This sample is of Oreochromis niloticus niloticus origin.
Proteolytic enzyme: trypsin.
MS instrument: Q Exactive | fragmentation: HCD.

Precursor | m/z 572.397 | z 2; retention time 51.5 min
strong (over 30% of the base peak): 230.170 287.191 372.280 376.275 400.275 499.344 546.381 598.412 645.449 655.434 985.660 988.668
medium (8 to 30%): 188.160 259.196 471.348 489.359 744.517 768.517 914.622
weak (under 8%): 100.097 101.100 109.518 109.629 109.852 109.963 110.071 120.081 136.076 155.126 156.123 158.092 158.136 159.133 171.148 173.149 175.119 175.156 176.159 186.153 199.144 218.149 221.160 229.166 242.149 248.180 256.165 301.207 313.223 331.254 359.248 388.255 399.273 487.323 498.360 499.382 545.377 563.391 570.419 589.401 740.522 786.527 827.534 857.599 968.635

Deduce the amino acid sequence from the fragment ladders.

For the precursor at m/z 572.397 in charge state 2+, the neutral mass is 1142.779 Da.

y ions, from the C-terminus, starting at water plus a proton (19.018):
y1 376.275: +357.257 = K(+229.16)
y2 489.359: +113.084 = L/I
y3 546.381: +57.022 = G
y4 645.449: +99.068 = V
y5 744.517: +99.068 = V
y6 857.599: +113.082 = L/I
Last y -> MH+ (whole peptide): 286.19 = G with the terminal +229.16

For the b series, read from the N-terminus and start from a proton (1.007):
b1 287.191: +286.184 = G with the terminal +229.16
b2 400.275: +113.084 = L/I
b3 499.344: +99.069 = V
b4 598.412: +99.068 = V
b5 655.434: +57.022 = G
b6 768.517: +113.083 = L/I
Remaining mass between the last b ion and MH+ - H2O: 357.26 = K(+229.16)

[+229.1629]-GIVVGIK[+229.1629], calculated mass 1142.779 Da, is the peptide that was matched. The mass differences alone cannot distinguish L from I.

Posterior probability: 0.99
Fragment assignments:
ion	m/z
internal VV-CO	171.148
internal VV	199.144
intact tag	230.170
internal VVG	256.165
a1	259.196
b1	287.191
y1-NH3	359.248
a2	372.280
y1	376.275
b2	400.275
a3	471.348
y2	489.359
b3	499.344
y3	546.381
precursor-H2O^2+	563.391
a4	570.419
b4	598.412
y4	645.449
b5	655.434
a6	740.522
y5	744.517
b6	768.517
y6	857.599